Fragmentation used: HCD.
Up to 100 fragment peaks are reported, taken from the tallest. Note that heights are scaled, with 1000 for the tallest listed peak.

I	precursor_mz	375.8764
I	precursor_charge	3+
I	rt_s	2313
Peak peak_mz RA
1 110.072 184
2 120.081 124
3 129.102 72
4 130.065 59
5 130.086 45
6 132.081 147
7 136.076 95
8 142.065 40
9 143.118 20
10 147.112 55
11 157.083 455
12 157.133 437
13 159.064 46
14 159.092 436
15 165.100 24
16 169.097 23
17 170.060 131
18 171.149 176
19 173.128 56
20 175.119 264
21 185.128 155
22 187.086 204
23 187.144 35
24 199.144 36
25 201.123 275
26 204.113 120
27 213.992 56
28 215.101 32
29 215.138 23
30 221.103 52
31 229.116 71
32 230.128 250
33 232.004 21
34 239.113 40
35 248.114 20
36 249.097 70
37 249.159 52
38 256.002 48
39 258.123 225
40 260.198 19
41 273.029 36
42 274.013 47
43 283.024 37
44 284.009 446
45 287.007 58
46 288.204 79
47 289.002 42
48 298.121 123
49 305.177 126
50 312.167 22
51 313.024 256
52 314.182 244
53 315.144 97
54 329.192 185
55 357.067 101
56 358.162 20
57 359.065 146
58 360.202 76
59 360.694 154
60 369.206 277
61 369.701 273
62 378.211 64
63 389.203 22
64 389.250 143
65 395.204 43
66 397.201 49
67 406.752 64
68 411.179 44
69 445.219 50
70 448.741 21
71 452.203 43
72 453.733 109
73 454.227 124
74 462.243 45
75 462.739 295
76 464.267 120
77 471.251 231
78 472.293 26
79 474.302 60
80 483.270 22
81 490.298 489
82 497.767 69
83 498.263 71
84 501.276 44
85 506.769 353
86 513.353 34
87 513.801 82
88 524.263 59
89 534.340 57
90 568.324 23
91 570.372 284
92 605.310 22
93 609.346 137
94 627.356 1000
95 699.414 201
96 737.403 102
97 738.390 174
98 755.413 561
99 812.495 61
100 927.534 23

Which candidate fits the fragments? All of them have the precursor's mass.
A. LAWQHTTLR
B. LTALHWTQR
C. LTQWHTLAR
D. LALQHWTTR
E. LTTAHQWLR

The answer is A.

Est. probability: 99%
Ions assigned: {"175.12": "y1", "288.20": "y2", "389.25": "y3", "490.30": "y4", "627.36": "y5", "314.18": "y5²⁺", "755.41": "y6", "378.21": "y6²⁺", "471.25": "y7²⁺", "506.77": "y8²⁺", "185.13": "b2", "609.35": "y5-H2O", "305.18": "y5-H2O²⁺", "737.40": "y6-H2O", "738.39": "y6-NH3", "369.21": "y6-H2O²⁺", "369.70": "y6-NH3²⁺", "462.24": "y7-H2O²⁺", "462.74": "y7-NH3²⁺", "497.77": "y8-H2O²⁺", "157.13": "a2", "187.14": "internal-TL-CO", "215.14": "internal-TL", "221.10": "internal-HT-H2O", "230.13": "internal-AW-CO", "239.11": "internal-HT", "258.12": "internal-AW", "315.14": "internal-WQ", "452.20": "internal-WQH", "110.07": "imm H", "159.09": "imm W"}